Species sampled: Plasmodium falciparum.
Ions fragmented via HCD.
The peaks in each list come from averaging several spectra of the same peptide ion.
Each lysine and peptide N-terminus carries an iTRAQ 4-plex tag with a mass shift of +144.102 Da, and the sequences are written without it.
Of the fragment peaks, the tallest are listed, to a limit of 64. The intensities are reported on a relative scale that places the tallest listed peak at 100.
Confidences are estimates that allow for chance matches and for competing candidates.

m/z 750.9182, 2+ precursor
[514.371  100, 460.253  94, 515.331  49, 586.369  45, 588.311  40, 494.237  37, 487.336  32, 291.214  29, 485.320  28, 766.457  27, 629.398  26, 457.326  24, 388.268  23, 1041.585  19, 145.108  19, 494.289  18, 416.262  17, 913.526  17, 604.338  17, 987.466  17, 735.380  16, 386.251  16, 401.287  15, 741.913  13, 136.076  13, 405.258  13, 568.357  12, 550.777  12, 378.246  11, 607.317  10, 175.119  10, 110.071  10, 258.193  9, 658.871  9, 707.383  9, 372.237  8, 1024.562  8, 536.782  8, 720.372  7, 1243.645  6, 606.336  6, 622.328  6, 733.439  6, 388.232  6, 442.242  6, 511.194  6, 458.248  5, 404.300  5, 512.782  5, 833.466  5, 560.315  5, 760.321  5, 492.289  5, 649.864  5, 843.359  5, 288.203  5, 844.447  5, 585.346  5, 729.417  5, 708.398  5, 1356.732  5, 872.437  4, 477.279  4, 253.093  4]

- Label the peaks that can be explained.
  175.12 = y1 | 288.20 = y2 | 401.29 = y3 | 514.37 = y4 | 629.40 = y5 | 766.46 = y6 | 913.53 = y7 | 1041.59 = y8 | 1243.65 = y10 | 622.33 = y10++ | 258.19 = b1 | 460.25 = b3 | 588.31 = b4 | 735.38 = b5 | 872.44 = b6 | 987.47 = b7 | 494.24 = b7++ | 550.78 = b8++ | 607.32 = b9++ | 1024.56 = y8-NH3 | 512.78 = y8-NH3++ | 442.24 = b3-H2O | 560.32 = a4 | 707.38 = a5 | 844.45 = a6 | 741.91 = prec-H2O++ | 253.09 = int HD | 110.07 = immonium H | 145.11 = whole tag | 708.40 = a5 13C

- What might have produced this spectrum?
  LSDQFHDILIR
ID confidence: 99%

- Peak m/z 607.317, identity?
  m/z 607.317 represents b9++, namely the first 9 residues (LSDQFHDIL), charge 2+.